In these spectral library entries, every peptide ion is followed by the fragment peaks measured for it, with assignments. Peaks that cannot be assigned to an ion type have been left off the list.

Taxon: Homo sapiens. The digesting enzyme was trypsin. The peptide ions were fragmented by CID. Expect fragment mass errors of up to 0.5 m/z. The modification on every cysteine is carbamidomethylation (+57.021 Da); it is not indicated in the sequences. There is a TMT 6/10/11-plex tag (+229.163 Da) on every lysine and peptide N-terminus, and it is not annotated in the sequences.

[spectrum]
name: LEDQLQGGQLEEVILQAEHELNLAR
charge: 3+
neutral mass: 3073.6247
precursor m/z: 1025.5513
#M/Z,Abund,Annotation
587.31,40,b3
715.42,57,y6 or b4
785.49,25,b12++
828.46,62,b5
829.41,28,b5 isotope
835.07,26,b13++
852.42,54,y7
853.49,35,y7 isotope
956.47,100,b6
957.50,68,b6 isotope
981.34,79,y8
982.49,58,y8 isotope
1003.22,18,y17++ or b16-H2O++
1052.49,61,y9
1053.43,50,y9 isotope
1162.59,23,y10-H2O
1163.54,30,y10-NH3
1180.76,71,y21++ or b19++
1198.54,41,b9
1199.65,36,b9 isotope
1244.91,23,y22++ or b20++
1293.63,65,y11
1302.35,35,y23++
1358.80,18,b22++
1406.75,39,y12
1407.70,34,y12 isotope
1450.99,19,b24++
Probability: 0.99

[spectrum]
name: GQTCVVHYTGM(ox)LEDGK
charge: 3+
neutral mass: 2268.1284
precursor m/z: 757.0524
#M/Z,Abund,Annotation
433.31,60,y2
434.28,6,y2 isotope
506.39,100,b7++
548.30,32,y3
549.40,6,y3 isotope
587.66,46,b8++
638.55,57,b9++
666.67,33,b10++
676.38,17,b4
677.35,41,y4
678.33,10,y4 isotope
698.39,31,y10++
740.42,55,b11++
748.02,26,y11++
775.40,29,b5
776.44,8,b5 isotope
790.41,31,y5
791.36,14,y5 isotope
797.07,33,b12++
874.46,81,b6
875.49,24,b6 isotope
919.09,69,b14++ or y14-H2O++
937.46,18,y6
1011.50,18,b7
1012.49,11,b7 isotope
1095.48,30,y8
1096.59,14,y8 isotope
1258.60,19,y9
1259.53,8,y9 isotope
Probability: 0.99

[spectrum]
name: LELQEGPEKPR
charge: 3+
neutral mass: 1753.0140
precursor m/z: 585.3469
#M/Z,Abund,Annotation
272.15,3,y2
315.30,12,a1 or y3++
343.24,4,b1
456.93,100,y6++
472.38,19,b2
473.34,7,b2 isotope
563.30,10,b8++
567.40,11,b3-H2O
629.44,3,y3
641.94,18,y9++
706.60,13,y10++
713.38,10,b4
742.15,20,b9++
842.47,27,b5
843.45,14,b5 isotope
899.51,4,b6
912.53,3,y6
Probability: 0.99